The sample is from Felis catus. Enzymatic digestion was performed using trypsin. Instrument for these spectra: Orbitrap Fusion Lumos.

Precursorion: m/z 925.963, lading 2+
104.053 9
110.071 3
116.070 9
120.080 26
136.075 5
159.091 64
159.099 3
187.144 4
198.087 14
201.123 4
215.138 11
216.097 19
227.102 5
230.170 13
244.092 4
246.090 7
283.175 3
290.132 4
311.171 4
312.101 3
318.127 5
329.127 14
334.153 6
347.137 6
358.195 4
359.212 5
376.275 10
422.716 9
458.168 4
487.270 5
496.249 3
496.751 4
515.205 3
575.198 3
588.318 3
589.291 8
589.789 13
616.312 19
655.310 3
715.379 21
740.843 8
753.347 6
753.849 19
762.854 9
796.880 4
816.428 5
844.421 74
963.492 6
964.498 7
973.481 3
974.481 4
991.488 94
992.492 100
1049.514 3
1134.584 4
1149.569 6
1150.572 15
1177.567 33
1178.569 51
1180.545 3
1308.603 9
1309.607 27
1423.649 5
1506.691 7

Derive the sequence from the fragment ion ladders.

The precursor ion at m/z 925.963 carries charge 2+, so its neutral mass is 1849.911 Da.

b-ion ladder, read starting at the N-terminus, from a single proton (1.007):
b1 359.212: +358.205 = E with the terminal +229.16
b2 487.270: +128.058 = Q
b3 616.312: +129.042 = E
b4 715.379: +99.067 = V
b5 844.421: +129.042 = E
b6 991.488: +147.067 = F
b7 1177.567: +186.079 = W
b8 1308.603: +131.036 = M
Difference between MH+ less water and the last b ion: 524.31 = an open gap

That gives (+229.16)-EQEVEFWM[524.31]; these steps do not settle the rest.

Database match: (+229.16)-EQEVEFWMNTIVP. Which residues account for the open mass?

Gap 524.31 -> NTIVP (524.296)
Peptide mass: 1849.912 Da (calculated).

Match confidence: 0.99
Fragment assignments: 104.05 immonium M, 116.07 y_1, 120.08 immonium F, 159.09 immonium W, 198.09 internal NT-H2O, 215.14 y_2, 216.10 internal NT, 230.17 cleaved tag, 246.09 internal MN, 290.13 internal WM-CO, 318.13 internal WM, 329.13 internal MNT-H2O, 334.15 internal FW, 347.14 internal MNT, 359.21 b_1, 487.27 b_2, 588.32 a_3, 616.31 b_3, 715.38 b_4, 816.43 a_5, 844.42 b_5, 963.49 a_6, 973.48 b_6-H2O, 974.48 b_6-H2O iso1, 991.49 b_6, 992.49 b_6 iso1, 1149.57 a_7, 1177.57 b_7, 1308.60 b_8